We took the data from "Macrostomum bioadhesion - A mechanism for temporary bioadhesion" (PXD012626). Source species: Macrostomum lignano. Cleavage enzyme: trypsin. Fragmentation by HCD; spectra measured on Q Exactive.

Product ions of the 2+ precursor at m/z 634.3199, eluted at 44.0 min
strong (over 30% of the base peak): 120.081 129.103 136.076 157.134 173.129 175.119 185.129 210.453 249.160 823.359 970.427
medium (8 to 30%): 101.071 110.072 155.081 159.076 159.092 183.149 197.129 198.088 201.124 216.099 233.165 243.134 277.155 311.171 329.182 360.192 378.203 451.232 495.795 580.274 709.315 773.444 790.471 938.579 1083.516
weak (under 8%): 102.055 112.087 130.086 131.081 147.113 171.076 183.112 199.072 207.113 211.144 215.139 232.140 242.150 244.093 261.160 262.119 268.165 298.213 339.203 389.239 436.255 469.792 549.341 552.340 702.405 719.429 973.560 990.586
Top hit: LAIFNEEFER (prob. 99%)
Mods: none; Molecular formula: C58H86N14O18; Monoisotopic mass: 1266.6245 Da; Precursor error: +0.6 ppm; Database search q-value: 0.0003; Measured neutral mass: 1266.625 Da
Peak labels: y1+ 175.119, y3+ 451.232, y4+ 580.274, y5+ 709.315, y6+ 823.359, y7+ 970.427, y8+ 1083.516, b2+ 185.129, b3+ 298.213, a2+ 157.134, immonium E 102.055, immonium R-NH3 112.087, immonium F 120.081